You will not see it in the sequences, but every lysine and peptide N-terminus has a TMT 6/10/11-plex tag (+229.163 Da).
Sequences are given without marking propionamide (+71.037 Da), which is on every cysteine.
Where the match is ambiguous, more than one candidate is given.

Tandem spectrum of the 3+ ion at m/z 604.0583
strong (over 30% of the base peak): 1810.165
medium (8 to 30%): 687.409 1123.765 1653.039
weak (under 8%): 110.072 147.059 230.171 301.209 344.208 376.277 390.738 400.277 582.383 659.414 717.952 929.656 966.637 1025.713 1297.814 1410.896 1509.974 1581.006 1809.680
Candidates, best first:
- AVLCPPPVKK, probability 0.99
PTMs: only the fixed ones
Chemical formula: C76[13C]12H151N16[15N]3O18S
Monoisotopic mass: 1809.1519 Da
Precursor mass error: +0.7 ppm
Backbone bonds with an ion: 6 of 9
Observed mass: 1809.153 Da
Order taken from the database: P7-K9
Annotation: intact tag 230.171 | b1 301.209 | y1 376.277 | b2 400.277 | a4 659.414 | b4 687.409 | b9^2 717.952 | y4 929.656 | y6 1123.765 | y7 1297.814 | y8 1410.896 | y9 1509.974 | precursor 1810.165

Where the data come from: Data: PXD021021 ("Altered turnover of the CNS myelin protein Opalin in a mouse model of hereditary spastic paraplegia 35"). Taxon: Mus musculus. Recorded for this sample: material: brain myelin; mixed conditions: wild type and FA2H knockout at 6, 13 and 17 months. Digestion protease: trypsin. Instrument: LTQ Orbitrap Velos. Peaks come from MaxQuant's processed lists, in which most multiply charged fragments are given as 1+.